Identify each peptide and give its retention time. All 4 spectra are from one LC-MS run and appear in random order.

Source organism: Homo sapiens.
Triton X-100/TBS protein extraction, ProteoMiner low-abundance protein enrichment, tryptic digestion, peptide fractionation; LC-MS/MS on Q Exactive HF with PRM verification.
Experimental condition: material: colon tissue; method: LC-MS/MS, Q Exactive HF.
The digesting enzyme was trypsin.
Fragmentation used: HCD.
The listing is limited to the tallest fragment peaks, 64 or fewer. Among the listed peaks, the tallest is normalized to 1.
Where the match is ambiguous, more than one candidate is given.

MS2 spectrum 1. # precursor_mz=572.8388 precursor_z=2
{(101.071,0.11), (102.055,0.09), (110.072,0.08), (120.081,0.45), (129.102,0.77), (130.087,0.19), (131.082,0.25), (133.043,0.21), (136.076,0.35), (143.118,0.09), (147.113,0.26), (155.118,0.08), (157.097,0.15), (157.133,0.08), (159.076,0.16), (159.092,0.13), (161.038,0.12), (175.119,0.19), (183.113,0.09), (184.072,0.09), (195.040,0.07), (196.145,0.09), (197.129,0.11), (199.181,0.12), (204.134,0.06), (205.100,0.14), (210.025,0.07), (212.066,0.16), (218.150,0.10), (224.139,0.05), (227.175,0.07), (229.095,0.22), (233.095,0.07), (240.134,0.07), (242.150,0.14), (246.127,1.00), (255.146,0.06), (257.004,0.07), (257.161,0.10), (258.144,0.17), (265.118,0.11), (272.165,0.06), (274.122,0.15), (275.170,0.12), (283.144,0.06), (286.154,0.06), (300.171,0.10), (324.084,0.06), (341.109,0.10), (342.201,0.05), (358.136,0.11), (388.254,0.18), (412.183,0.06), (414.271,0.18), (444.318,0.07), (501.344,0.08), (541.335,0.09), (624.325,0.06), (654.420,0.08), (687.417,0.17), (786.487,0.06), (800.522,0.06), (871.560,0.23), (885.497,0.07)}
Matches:
1. C[+57.0215]IADLKLLAK, 0.90
Ions assigned: 147.113 is y1; 218.150 is y2; 444.318 is y4; 800.522 is y7; 871.560 is y8; 274.122 is b2; 129.102 is y1-H2O; 130.087 is y1-NH3; 133.043 is a1; 246.127 is a2
RT: 57.4 min

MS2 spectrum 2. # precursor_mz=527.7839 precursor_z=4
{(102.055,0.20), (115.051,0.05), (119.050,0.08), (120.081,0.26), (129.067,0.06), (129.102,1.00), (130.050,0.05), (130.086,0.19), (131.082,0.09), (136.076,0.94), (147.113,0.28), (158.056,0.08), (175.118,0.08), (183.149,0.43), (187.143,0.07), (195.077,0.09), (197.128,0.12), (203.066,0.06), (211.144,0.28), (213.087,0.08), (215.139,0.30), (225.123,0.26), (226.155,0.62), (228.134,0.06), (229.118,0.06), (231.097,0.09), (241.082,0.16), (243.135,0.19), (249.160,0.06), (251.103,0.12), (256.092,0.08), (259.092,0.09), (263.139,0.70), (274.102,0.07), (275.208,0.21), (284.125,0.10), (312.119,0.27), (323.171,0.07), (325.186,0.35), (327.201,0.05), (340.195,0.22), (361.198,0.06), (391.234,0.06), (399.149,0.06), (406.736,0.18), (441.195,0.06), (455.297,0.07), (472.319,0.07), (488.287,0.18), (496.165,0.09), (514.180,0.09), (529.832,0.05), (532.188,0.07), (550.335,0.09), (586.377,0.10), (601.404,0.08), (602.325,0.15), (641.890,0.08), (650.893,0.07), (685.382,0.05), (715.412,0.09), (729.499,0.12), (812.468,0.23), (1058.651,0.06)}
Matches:
1. EEASDYLELDTIKNLVKK, 0.99
Ions assigned: 147.113 is y1; 275.208 is y2; 601.404 is y5; 729.499 is y6; 472.319 is y8²⁺; 1058.651 is y9; 529.832 is y9²⁺; 586.377 is y10²⁺; 650.893 is y11²⁺; 259.092 is b2; 532.188 is b5; 129.102 is y1-H2O; 130.086 is y1-NH3; 641.890 is y11-H2O²⁺; 241.082 is b2-H2O; 312.119 is b3-H2O; 399.149 is b4-H2O; 514.180 is b5-H2O; 102.055 is a1; 231.097 is a2; 256.092 is int. ASD-H2O; 274.102 is int. ASD; 327.201 is int. NLV; 455.297 is int. KNLV; 136.076 is imm Y
RT: 76.7 min

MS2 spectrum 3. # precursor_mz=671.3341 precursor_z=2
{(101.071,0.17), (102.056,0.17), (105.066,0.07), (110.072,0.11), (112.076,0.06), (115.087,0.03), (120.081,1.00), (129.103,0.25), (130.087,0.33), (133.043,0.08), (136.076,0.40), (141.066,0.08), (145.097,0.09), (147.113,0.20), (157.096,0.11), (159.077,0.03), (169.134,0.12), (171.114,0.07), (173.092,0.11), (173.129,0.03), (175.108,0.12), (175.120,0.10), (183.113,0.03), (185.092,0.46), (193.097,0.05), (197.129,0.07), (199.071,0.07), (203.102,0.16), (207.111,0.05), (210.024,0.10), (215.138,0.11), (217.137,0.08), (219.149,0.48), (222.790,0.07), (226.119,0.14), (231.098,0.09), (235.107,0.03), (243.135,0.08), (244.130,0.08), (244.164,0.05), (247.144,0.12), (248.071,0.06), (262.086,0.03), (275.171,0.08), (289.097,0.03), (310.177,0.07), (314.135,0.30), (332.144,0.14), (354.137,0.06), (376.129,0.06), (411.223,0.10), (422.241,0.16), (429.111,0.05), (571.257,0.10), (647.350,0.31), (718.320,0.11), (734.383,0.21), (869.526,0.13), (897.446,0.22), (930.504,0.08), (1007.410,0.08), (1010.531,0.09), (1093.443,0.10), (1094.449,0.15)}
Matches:
1. TTELYSPQFGAK, 0.90
Ions assigned: 147.113 is y1; 275.171 is y3; 422.241 is y4; 647.350 is y6; 734.383 is y7; 897.446 is y8; 1010.531 is y9; 203.102 is b2; 332.144 is b3; 129.103 is y1-H2O; 130.087 is y1-NH3; 185.092 is b2-H2O; 314.135 is b3-H2O; 175.108 is a2; 215.138 is int. EL-CO; 226.119 is int. PQ; 231.098 is int. TE; 243.135 is int. EL; 101.071 is imm Q; 102.056 is imm E; 120.081 is imm F; 136.076 is imm Y
RT: 48.6 min

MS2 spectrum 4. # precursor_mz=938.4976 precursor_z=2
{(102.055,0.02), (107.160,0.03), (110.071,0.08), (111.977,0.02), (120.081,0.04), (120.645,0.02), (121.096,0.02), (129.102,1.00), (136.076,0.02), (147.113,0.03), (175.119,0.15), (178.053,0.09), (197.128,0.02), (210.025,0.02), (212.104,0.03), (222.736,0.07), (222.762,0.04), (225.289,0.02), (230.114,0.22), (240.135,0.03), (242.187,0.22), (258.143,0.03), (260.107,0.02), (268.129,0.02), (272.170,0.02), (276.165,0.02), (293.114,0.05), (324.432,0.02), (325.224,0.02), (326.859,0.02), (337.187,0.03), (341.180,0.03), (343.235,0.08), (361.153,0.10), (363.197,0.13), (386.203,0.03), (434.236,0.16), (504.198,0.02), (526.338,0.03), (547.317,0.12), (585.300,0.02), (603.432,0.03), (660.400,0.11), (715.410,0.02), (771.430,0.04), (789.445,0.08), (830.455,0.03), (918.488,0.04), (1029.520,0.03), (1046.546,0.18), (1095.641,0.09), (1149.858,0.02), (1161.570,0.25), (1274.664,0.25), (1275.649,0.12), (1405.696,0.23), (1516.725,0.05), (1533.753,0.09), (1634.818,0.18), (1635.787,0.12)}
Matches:
1. LKTQMLDQEELLASTR, 0.99
Ions assigned: 175.119 is y1; 276.165 is y2; 363.197 is y3; 434.236 is y4; 547.317 is y5; 660.400 is y6; 789.445 is y7; 918.488 is y8; 1046.546 is y9; 1161.570 is y10; 1274.664 is y11; 1405.696 is y12; 1533.753 is y13; 1634.818 is y14; 242.187 is b2; 343.235 is b3; 715.410 is b6; 830.455 is b7; 771.430 is y7-H2O; 1029.520 is y9-NH3; 1516.725 is y13-NH3; 325.224 is b3-H2O; 585.300 is b5-NH3; 212.104 is int. TQ-H2O; 230.114 is int. TQ; 260.107 is int. QM; 361.153 is int. TQM; 102.055 is imm E
RT: 59.3 min